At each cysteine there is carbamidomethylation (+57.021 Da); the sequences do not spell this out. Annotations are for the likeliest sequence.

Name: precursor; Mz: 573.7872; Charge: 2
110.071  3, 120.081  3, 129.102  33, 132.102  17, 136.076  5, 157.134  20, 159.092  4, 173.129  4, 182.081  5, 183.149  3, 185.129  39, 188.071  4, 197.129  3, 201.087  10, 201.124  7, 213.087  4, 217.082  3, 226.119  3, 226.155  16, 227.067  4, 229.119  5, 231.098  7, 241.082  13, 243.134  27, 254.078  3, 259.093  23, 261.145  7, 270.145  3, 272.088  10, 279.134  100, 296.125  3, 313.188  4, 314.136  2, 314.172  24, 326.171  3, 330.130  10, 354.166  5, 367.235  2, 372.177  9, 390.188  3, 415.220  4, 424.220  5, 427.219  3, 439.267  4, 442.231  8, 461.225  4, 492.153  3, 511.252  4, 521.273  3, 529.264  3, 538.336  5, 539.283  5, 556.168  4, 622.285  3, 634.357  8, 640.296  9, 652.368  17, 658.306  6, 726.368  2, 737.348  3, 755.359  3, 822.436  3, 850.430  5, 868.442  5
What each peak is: 136.076: Y immonium; 182.081: y1; 217.082: b2; 279.134: y2; 296.125: b3-H2O; 313.188: SPK internal; 314.136: b3; 424.220: b4-H2O; 427.219: SEPI internal; 442.231: b4; 511.252: b5-H2O; 529.264: b5; 539.283: PKSEP internal; 640.296: b6-H2O; 652.368: PKSEPI internal; 658.306: b6; 737.348: b7-H2O; 755.359: b7; 850.430: b8-H2O; 868.442: b8
Best hit: ESPKSEPIPY
ID confidence: 0.99
Bonds covered: 8 of 9
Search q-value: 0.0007
Taxon: Caenorhabditis elegans
Neutral mass: 1145.560 Da

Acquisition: Source organism: Caenorhabditis elegans. The sample: strain: syp-4::ha(ie29); gfp::cosa-1(meIs8); genotype: HA-tagged SYP-4, GFP-tagged COSA-1; material: meiotic nuclei from germline; time: young adult (48 hours after L1); medium: peptone-enriched nematode growth medium with E. coli OP50; treatment: bait: anti-HA antibody (SYP-4::HA); extract: anti-HA immunoprecipitation, in-gel digestion. The peptides result from digestion with chymotrypsin.